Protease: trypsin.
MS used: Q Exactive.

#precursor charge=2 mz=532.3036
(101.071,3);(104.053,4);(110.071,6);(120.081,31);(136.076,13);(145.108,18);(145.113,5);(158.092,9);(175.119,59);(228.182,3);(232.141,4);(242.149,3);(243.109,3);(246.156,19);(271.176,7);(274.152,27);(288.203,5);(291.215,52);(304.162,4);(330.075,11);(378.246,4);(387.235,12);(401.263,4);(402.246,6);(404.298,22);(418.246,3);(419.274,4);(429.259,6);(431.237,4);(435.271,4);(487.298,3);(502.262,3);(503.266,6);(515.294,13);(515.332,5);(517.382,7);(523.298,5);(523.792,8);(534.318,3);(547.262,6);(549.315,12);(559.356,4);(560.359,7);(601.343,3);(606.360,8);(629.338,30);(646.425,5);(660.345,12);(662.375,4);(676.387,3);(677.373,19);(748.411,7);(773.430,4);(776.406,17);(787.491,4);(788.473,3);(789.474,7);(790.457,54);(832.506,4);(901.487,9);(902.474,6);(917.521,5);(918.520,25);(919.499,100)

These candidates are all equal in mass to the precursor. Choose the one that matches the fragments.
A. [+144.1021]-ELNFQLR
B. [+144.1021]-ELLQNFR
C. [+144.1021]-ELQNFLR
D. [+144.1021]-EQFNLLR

Answer: C, [+144.1021]-ELQNFLR. Matched b and y ions stand at 7 for A, 5 for B, 11 for C and 6 for D.

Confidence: confident, 99%
Peak assignments: 101.071 immonium Q, 120.081 immonium F, 145.108 whole tag, 158.092 y1-NH3+, 175.119 y1+, 242.149 internal-LQ, 243.109 internal-QN, 246.156 a1+, 271.176 y2-NH3+, 274.152 b1+, 288.203 y2+, 387.235 b2+, 418.246 y3-NH3+, 435.271 y3+, 487.298 a3+, 515.294 b3+, 523.298 p-H2O++, 523.792 p-NH3++, 549.315 y4+, 601.343 a4+, 629.338 b4+, 660.345 y5-NH3+, 677.373 y5+, 748.411 a5+, 773.430 y6-NH3+, 776.406 b5+, 790.457 y6+